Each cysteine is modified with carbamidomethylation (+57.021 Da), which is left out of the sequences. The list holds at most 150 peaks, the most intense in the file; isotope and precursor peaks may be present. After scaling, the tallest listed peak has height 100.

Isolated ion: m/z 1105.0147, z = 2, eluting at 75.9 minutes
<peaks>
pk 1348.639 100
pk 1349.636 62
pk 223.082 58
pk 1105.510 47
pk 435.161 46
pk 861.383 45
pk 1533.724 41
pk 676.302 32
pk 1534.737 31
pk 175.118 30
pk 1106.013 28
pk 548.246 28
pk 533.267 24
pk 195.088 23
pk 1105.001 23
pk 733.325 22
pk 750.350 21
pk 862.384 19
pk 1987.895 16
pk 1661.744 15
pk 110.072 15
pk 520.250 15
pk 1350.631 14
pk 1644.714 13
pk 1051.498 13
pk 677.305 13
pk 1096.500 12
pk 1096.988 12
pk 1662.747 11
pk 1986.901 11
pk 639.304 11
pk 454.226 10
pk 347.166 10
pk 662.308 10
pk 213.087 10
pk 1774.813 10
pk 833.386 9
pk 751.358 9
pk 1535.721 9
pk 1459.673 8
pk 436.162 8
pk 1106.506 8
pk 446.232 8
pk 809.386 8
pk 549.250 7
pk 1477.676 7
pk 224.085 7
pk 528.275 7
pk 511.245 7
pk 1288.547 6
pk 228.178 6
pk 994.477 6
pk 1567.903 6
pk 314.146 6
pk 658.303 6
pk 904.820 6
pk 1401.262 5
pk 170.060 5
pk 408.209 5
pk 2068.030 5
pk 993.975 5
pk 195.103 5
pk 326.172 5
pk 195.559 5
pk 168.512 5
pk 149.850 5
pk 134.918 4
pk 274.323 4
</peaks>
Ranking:
* [Formyl]-GHPDLQGQPAEEIFESVGDR [probable]
Modifications: formylation on the N-terminus
Chemical formula: C94H141N27O35
Calculated monoisotopic mass: 2208.0083 Da
Error: +2.9 ppm
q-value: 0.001
Protein: Protein ERGIC-53 (LMAN1, P49257)
Order not shown by the fragments: G1-H2, P3-D4, P9-E11, E12-I13, G18-D19
Ion assignments: 110.072 is H immonium | 175.118 is y1+ | 195.088 is a2+ | 213.087 is internal PD | 223.082 is b2+ | 224.085 is b2+ 13C | 314.146 is internal QGQ | 326.172 is internal PDL | 347.166 is y3+ | 435.161 is b4+ | 436.162 is b4+ 13C | 446.232 is y4+ | 454.226 is internal PDLQ | 520.250 is a5+ | 533.267 is y5+ | 548.246 is b5+ | 549.250 is b5+ 13C | 639.304 is internal PDLQGQ | 658.303 is b6-H2O+ | 662.308 is y6+ | 676.302 is b6+ | 677.305 is b6+ 13C | 733.325 is b7+ | 809.386 is y7+ | 833.386 is a8+ | 861.383 is b8+ | 862.384 is b8+ 13C | 993.975 is y18++ | 994.477 is y18++ 13C | 1051.498 is y9+ | 1096.500 is p-NH3++ | 1348.639 is y12+ | 1349.636 is y12+ 13C | 1350.631 is y12+ 13C2 | 1459.673 is y13-NH3+ | 1533.724 is y14+ | 1534.737 is y14+ 13C

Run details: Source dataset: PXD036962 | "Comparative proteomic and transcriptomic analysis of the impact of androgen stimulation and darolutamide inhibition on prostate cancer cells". The sample originates from Homo sapiens. Recorded for this sample: strain: VCaP; material: prostate cancer cell line. Proteins were proteolysed with trypsin. Setup: Q Exactive Plus, HCD.